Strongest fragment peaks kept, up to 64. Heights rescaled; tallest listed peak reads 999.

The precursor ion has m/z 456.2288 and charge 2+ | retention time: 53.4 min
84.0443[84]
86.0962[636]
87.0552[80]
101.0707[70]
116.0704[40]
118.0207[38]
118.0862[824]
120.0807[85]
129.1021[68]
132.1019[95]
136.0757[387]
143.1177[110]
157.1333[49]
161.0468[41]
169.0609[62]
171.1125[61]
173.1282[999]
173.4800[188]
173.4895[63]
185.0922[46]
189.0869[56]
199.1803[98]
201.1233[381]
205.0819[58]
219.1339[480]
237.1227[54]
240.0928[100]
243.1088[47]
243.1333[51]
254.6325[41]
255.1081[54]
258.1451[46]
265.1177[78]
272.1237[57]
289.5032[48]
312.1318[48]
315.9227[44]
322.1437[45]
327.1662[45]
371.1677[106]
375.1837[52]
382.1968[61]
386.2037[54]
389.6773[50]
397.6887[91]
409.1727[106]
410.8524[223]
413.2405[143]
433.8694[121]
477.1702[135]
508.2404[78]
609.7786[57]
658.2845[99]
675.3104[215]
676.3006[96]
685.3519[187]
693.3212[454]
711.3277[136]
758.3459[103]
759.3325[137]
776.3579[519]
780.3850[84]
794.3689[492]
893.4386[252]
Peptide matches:
* SLGQGSYTV | 0.99
Modifications: none
Molecular formula: C39H62N10O15
Calculated monoisotopic mass: 910.4396 Da
Error: +3.8 ppm
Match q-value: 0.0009
Protein: FERM domain-containing protein 8 (FRMD8, Q9BZ67)
Organism: Homo sapiens
Measured neutral mass: 910.443 Da
Order not shown by the fragments: S1-L2, G5-S6
Peak annotations:
imm Q-17: 84.0443
imm L/I: 86.0962
imm Q: 101.0707
y1: 118.0862
imm Y: 136.0757
internal-LG-28: 143.1177
internal-LG: 171.1125
a2: 173.1282
b2: 201.1233
y2: 219.1339
internal-YT-28: 237.1227
internal-GQG: 243.1088
b3: 258.1451
internal-YT: 265.1177
y3: 382.1968
b4: 386.2037
internal-GSYT: 409.1727
y5-18: 508.2404
b7-18: 675.3104
b7-17: 676.3006
b7: 693.3212
y7: 711.3277
b8-18: 776.3579
b8: 794.3689

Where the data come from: Source organism: Homo sapiens. Sample conditions: run type: fraction series; strain: SK-N-MC expressing HLA-A*02:01; material: cells; health: Ewing sarcoma; treatment: untreated; extract: HLA class I peptides (bb7.2 immunoprecipitation); fraction: 4. Enzyme field: none; sample not digested. Acquisition instrument: Orbitrap Fusion.